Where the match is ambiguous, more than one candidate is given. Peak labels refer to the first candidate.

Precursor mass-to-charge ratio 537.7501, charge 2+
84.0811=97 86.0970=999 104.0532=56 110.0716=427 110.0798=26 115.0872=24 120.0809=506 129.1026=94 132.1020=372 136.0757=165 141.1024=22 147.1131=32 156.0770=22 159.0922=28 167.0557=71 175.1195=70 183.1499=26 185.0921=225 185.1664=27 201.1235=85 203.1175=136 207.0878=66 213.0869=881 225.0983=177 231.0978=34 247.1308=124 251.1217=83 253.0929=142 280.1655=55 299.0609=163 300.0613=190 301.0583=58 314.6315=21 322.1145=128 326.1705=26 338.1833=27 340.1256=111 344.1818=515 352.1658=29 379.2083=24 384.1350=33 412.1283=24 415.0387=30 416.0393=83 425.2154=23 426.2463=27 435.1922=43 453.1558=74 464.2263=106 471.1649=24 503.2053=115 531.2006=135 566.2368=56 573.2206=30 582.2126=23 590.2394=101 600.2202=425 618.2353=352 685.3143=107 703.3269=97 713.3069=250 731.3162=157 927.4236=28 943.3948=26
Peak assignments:
86.0970: imm L/I
104.0532: imm M
110.0716: imm H
120.0809: imm F
132.1020: y1
185.0921: internal PD-CO
201.1235: internal SI
207.0878: internal HS-H2O
213.0869: internal PD
225.0983: internal HS
247.1308: y2
251.1217: a2
253.0929: internal DH
322.1145: internal DHS-H2O
326.1705: y3-H2O
338.1833: internal HSI
340.1256: internal DHS
344.1818: y3
384.1350: internal MDH
471.1649: internal MDHS
503.2053: a4
531.2006: b4
590.2394: a5
600.2202: b5-H2O
618.2353: b5
703.3269: a6
713.3069: b6-H2O
731.3162: b6
927.4236: y8
943.3948: b8
Suggested sequence: FMDHSIPDL
ID confidence: 99%
Alternative assignments: none found
Modified residues: none | Explained intensity: 77% | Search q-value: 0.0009 | Protein: PDZ domain-containing protein (DPMN_083918, A0A9D3Y9V6) | Position in protein: 290-298 | Species: Dreissena polymorpha | Precursor neutral mass: 1073.486 Da

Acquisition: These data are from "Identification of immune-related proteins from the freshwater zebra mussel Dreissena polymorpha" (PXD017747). The sample under study is from Dreissena polymorpha. Enzyme: trypsin. Measurements were performed with Q Exactive HF as the instrument.